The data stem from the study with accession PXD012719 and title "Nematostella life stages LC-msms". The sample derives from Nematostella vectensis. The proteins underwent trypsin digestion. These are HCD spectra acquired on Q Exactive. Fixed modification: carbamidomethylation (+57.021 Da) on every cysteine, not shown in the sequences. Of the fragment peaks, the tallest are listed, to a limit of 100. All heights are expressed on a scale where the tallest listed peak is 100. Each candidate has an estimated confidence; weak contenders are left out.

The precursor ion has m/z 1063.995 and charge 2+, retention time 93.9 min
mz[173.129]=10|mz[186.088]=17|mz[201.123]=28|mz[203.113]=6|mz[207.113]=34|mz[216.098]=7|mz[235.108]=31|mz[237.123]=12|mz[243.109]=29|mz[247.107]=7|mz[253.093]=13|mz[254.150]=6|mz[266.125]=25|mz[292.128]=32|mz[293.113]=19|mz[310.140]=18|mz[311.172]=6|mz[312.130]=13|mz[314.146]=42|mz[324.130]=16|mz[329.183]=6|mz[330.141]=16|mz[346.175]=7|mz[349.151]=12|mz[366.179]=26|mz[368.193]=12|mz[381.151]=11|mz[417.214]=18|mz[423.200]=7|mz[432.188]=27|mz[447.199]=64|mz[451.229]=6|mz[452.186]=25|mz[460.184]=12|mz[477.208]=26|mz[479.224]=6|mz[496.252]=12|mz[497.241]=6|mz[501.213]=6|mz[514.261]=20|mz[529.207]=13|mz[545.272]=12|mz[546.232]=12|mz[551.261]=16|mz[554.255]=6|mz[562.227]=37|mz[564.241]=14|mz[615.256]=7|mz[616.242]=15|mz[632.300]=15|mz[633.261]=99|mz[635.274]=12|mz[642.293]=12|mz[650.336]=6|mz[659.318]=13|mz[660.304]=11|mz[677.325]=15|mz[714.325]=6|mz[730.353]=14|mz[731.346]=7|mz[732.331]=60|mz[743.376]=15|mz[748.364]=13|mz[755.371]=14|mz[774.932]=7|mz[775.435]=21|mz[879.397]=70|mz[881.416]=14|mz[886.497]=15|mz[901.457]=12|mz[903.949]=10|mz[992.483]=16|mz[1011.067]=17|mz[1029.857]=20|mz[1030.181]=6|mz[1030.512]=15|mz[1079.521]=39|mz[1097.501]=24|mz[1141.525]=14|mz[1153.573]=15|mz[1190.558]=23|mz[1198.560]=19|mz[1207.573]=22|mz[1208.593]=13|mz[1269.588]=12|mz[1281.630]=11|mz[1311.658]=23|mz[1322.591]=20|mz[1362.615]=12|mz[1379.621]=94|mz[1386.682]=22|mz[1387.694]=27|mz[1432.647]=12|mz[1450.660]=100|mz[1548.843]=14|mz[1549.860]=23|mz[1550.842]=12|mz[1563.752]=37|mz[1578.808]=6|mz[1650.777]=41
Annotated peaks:
310.140	y2 +QY
447.199	y3 +H
562.227	y4 +N[+0.9840]
633.261	y5 +A
732.331	y6 +V
879.397	y7 +F
992.483	y8 +L
1079.521	y9 +S
1207.573	y10 +Q
1322.591	y11 +D
1379.621	y12 +G
1450.660	y13 +A
1563.752	y14 +L
1650.777	y15 +S
235.108	b2 +YA
292.128	b3 +G
349.151	b4 +G
477.208	b5 +Q
564.241	b6 +S
677.325	b7 +L
748.364	b8 +A
293.113	y2-NH3
616.242	y5-NH3
1190.558	y10-NH3
1432.647	y13-H2O
881.416	y16-NH3 2+
460.184	b5-NH3
546.232	b6-H2O
659.318	b7-H2O
660.304	b7-NH3
730.353	b8-H2O
207.113	a2
173.129	internal SL-CO
186.088	internal GQ
201.123	internal SL
216.098	internal QS
243.109	internal GGQ
253.093	internal N[+0.9840]H
266.125	internal HQ
311.172	internal QSL-H2O
314.146	internal AGGQ
324.130	internal AN[+0.9840]H
329.183	internal QSL
330.141	internal GGQS
381.151	internal N[+0.9840]HQ
423.200	internal VAN[+0.9840]H
452.186	internal AN[+0.9840]HQ
Putative peptide: YAGGQSLAGDQSLFVAN[+0.9840]HQY
Assignment confidence: confident
Mods: deamidation on N17
Backbone bonds with an ion: 17 of 19
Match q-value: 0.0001
Neutral mass: 2125.975 Da
Order taken from the database: Y1-A2, Q19-Y20